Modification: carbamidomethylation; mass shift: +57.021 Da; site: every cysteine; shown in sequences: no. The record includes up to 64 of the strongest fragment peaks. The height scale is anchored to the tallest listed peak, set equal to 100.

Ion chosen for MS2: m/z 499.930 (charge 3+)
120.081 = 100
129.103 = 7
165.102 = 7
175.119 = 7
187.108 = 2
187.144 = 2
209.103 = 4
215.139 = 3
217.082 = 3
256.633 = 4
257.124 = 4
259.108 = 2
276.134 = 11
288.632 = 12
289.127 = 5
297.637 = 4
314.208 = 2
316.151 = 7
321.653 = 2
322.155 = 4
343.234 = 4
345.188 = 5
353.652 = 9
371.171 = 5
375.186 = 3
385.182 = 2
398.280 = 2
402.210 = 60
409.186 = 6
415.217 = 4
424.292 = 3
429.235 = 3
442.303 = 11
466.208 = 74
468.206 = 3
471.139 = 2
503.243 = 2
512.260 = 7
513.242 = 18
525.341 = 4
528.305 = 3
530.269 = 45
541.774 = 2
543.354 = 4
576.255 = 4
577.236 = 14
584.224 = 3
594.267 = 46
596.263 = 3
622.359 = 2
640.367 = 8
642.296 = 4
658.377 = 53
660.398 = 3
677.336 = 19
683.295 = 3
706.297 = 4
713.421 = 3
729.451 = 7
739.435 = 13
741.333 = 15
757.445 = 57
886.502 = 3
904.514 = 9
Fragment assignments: 120.081 imm F, 175.119 y1, 187.144 int TI-CO, 215.139 int TI, 217.082 int TD, 276.134 int FQ, 288.632 y5-H2O²⁺, 289.127 y5-NH3²⁺, 297.637 y5²⁺, 314.208 int TIV, 316.151 int VTD, 322.155 y2, 343.234 b3, 345.188 y3-CH4SO, 371.171 y6²⁺, 402.210 y4-CH4SO, 409.186 y3, 415.217 int VTDV, 424.292 b4-H2O, 429.235 int IVTD, 442.303 b4, 466.208 y4, 525.341 b5-H2O, 530.269 y5-CH4SO, 543.354 b5, 576.255 y5-H2O, 577.236 y5-NH3, 594.267 y5, 640.367 b6-H2O, 658.377 b6, 677.336 y6-CH4SO, 729.451 a7, 739.435 b7-H2O, 741.333 y6, 757.445 b7, 886.502 b8-H2O, 904.514 b8
Peptide call: KTIVTDVFQGSM[Oxidation]R
Conf.: 99%
Other possibilities: -
Calculated mass: 1496.7657 Da | Share of listed intensity explained: 85% | Cleavages seen: 10 of 12 | Source protein: Ubiquitin carboxyl-terminal hydrolase 39 (USP39, Q53GS9) | Residues: 342-354 | Measured neutral mass: 1496.768 Da

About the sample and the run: Sample origin: Homo sapiens. Enzymatic digestion was performed using trypsin. Peptides were fragmented with HCD.